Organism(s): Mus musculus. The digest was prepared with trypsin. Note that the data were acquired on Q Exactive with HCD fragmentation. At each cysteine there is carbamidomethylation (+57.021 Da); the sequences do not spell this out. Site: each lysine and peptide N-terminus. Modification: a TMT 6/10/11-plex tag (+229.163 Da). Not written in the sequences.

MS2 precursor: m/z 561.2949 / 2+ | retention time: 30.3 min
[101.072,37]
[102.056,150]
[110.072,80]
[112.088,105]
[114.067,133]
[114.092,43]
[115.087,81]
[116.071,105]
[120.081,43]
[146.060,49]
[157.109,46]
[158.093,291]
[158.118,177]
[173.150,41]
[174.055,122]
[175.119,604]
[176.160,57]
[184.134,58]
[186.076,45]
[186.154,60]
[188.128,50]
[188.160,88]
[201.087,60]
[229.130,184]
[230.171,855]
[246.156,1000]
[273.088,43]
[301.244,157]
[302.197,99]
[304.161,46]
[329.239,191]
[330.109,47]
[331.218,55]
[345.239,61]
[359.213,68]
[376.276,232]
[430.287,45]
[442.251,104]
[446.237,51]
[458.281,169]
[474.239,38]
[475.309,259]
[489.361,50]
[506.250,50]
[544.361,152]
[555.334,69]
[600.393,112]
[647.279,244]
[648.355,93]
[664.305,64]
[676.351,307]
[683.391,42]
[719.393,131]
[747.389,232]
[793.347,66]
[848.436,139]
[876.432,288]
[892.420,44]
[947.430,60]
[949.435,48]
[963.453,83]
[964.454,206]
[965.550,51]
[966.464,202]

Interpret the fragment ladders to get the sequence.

Precursor neutral mass is 1120.575 Da (m/z 561.2949, charge state 2+).

y fragments, read from the C-terminus, starting with one water and one proton (19.018):
y1 175.119: +156.101 = R
y2 246.156: +71.037 = A
y4 446.237: +200.081 = a gap consistent with A + E
y? 664.305: +218.068 = a gap consistent with A + M(+15.99), or M + S
y? 793.347: +129.042 = E
Mass difference, last y ion to MH+: 328.24 = V with the terminal +229.16

b series, read from the N-terminus, beginning at a proton (1.007):
b1 329.239: +328.232 = V with the terminal +229.16
b2 458.281: +129.042 = E
b? 676.351: +218.070 = a gap consistent with A + M(+15.99), or M + S
b? 747.389: +71.038 = A
b? 876.432: +129.043 = E
Mass difference, last b ion to MH+ minus H2O: 227.14 = a gap consistent with A + R, or L/I + N, or Q + V

Combined: VE[gap 218.070]AEAR. These steps give only the mass of each gap.

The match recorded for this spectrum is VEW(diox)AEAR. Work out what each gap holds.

218.070 = W(diox) (calculated 218.069)
The peptide's calculated mass is 1120.572 Da.

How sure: 90%
Explained peaks: {"y1": 175.119, "y2": 246.156, "y4": 446.237, "y5": 664.305, "y6": 793.347, "b1": 329.239, "b2": 458.281, "b3": 676.351, "b4": 747.389, "b5": 876.432, "y1-H2O": 157.109, "y1-NH3": 158.093, "y2-NH3": 229.130, "y5-NH3": 647.279, "a1": 301.244, "a2": 430.287, "a3": 648.355, "a4": 719.393, "a5": 848.436, "int(AE)": 201.087, "E immonium": 102.056, "R-NH3 immonium": 112.088, "intact tag": 230.171}